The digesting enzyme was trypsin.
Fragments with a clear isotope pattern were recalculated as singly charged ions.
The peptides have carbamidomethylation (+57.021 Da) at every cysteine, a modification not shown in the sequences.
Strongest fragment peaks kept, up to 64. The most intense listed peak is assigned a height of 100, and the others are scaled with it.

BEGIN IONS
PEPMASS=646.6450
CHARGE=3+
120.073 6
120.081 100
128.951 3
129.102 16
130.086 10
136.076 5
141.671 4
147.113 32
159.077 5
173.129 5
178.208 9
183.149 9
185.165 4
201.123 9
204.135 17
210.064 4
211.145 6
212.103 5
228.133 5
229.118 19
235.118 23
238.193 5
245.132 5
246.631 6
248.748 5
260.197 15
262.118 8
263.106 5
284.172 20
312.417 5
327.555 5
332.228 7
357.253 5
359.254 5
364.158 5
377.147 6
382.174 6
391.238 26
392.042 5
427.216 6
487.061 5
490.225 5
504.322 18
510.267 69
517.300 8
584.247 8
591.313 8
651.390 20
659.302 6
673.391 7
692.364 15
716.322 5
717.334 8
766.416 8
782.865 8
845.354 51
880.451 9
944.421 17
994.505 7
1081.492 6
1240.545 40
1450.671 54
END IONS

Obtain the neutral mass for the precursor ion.
Result 1936.913 Da; calc: (m/z − 1.00728) × 3.

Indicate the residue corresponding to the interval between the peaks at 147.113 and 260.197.
The gap comes to 113.084. The residue that fits is leucine or isoleucine (L/I), residue mass 113.084.

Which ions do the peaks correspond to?
y1 at 147.11 | y2 at 260.20 | y3 at 391.24 | y4 at 504.32 | y5 at 651.39 | y6 at 766.42 | y7 at 880.45 | y8 at 994.51 | b3 at 262.12 | b6 at 659.30 | b7 at 716.32 | b8 at 845.35 | b9 at 944.42 | y1-H2O at 129.10 | y1-NH3 at 130.09 | internal EV-CO at 201.12 | internal EV at 229.12 | internal PH at 235.12 | internal IM at 245.13 | internal NDF at 377.15 | internal PHYGE at 584.25 | imm. F at 120.08 | imm. Y at 136.08

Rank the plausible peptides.
GGFPHYGEVNNDFIMIK
Reliability: 99%
Could also be: n/a

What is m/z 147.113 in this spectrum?
Ion y1 is the peak at m/z 147.113: the last residue (K), charge 1+.